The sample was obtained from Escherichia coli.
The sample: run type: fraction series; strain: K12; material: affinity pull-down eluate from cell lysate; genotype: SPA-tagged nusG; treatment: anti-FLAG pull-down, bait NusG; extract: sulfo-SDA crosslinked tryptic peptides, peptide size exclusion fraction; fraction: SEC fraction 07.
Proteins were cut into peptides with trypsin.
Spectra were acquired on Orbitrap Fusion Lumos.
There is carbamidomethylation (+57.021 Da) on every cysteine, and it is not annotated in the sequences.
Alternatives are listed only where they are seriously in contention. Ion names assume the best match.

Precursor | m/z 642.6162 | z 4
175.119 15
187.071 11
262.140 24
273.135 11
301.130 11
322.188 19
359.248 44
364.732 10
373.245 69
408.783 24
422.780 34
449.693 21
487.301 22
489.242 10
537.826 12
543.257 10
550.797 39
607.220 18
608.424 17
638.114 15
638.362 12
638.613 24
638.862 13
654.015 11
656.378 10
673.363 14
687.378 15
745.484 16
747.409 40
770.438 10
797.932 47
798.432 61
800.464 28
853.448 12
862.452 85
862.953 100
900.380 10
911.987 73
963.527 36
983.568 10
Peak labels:
y1+ +R	175.119
y4+ +ANE	489.242
y6+ +AL	673.363
y13++	747.409
y14++ +T	797.932
y15++ +E	862.452
y16++ +V	911.987
y17+++ +H	654.015
b5+	608.424
b6+ +H	745.484
b6++	373.245
b7++ +V	422.780
b8++ +E	487.301
b9++ +T	537.826
b17++	983.568
y15-H2O++	853.448
b6-NH3++	364.732
precursor-H2O++++	638.114
precursor-NH3++++	638.362
precursor-NH3++++ M+1	638.613
precursor-NH3++++ M+2	638.862
y14++ M+1	798.432
y15++ M+1	862.953
Leading candidate: KRPLLHVETPPREVLEALANER
Chance of being right: 90%
Could also be: none found
Mods: none | Molecular formula: C113H191N35O33 | Calculated mass: 2566.4344 Da | Mass error: +0.5 ppm | Bond coverage: 9 of 21 | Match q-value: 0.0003 | Organism: Escherichia coli | Precursor neutral mass: 2566.436 Da